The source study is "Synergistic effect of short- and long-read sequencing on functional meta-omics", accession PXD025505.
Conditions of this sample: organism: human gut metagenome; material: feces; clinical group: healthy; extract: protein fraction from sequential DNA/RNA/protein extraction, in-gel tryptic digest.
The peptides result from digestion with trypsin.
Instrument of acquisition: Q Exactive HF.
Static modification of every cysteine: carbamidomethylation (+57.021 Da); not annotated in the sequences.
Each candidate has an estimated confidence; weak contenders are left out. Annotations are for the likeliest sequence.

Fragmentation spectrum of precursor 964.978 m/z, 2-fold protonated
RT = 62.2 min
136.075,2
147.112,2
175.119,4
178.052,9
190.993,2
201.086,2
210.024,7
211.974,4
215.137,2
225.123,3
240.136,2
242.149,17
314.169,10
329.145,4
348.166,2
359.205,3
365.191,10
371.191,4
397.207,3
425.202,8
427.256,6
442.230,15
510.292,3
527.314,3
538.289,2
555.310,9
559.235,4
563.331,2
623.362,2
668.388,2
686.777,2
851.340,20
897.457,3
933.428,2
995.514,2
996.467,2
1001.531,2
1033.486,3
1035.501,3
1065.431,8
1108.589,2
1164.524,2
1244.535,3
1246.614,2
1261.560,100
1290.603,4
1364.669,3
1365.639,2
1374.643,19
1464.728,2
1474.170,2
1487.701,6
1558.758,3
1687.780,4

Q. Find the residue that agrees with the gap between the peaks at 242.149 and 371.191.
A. A gap of 129.042 fits glutamate (E), residue mass 129.043.

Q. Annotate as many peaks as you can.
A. 175.119 y1; 559.235 y4; 851.340 y6; 1065.431 y8; 1164.524 y9; 1261.560 y10; 1374.643 y11; 1487.701 y12; 1558.758 y13; 1687.780 y14; 242.149 b2; 371.191 b3; 442.230 b4; 555.310 b5; 668.388 b6; 1244.535 y10-NH3; 225.123 b2-NH3; 425.202 b4-NH3; 538.289 b5-NH3; 527.314 a5; 201.086 int EA; 314.169 int EAL; 329.145 int QEA; 427.256 int EALL; 136.075 imm. Y

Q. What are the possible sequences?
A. LQEALLPVVDYEHCSR - 0.99